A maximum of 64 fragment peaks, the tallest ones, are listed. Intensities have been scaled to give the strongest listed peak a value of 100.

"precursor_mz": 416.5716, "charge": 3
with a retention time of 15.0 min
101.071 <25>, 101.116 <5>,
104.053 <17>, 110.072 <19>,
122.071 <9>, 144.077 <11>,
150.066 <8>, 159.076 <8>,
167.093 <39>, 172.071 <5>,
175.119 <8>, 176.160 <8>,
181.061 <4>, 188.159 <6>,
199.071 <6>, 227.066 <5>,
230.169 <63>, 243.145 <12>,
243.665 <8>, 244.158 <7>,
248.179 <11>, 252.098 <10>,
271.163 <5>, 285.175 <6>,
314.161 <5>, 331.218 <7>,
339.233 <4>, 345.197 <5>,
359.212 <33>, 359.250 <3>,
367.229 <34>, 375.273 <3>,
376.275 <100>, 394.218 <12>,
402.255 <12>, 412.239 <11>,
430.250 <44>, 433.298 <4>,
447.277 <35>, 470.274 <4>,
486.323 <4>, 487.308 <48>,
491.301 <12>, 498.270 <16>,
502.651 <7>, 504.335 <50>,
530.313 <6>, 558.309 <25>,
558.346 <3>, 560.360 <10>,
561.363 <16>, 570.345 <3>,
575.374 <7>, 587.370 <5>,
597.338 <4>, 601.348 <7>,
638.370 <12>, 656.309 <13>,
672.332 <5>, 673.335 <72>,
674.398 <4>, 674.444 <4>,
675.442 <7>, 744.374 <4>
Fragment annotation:
y1: 376.275
y2: 504.335
y3: 575.374
b1: 359.212
b2: 430.250
b3: 558.309
b4: 673.335
b5: 744.374
y1-NH3: 359.250
y2-H2O: 486.323
y2-NH3: 487.308
y2-NH3(2+): 244.158
y3-NH3: 558.346
b2-H2O: 412.239
b4-NH3: 656.309
a1: 331.218
a2: 402.255
a3: 530.313
immonium Q: 101.071
intact tag: 230.169
Candidates, best first:
  (tmt)-EAQDAQK(tmt): confident, 99%
PTMs: a TMT 6/10/11-plex tag on the N-terminus and a TMT 6/10/11-plex tag on K7 | Elemental formula: C47[13C]8H92N12[15N]2O18 | Matched intensity: 56% | Backbone bonds with an ion: 6 of 6 | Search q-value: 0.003 | Source protein: Programmed cell death protein 2-like (PDCD2L, Q9BRP1) | Protein's organism: Homo sapiens | Measured neutral mass: 1246.693 Da | Order not shown by the fragments: none

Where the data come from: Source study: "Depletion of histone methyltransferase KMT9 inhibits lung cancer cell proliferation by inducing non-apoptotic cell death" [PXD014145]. Taxon: Homo sapiens. Recorded for this sample: strain: A549; material: cells; time: 3 days after transfection; medium: DMEM with 10% fetal calf serum; mixed conditions: siControl and siKMT9alpha knock-down, 4 replicates each. The proteins were cleaved with trypsin. Instrument = Q Exactive; fragmentation = HCD.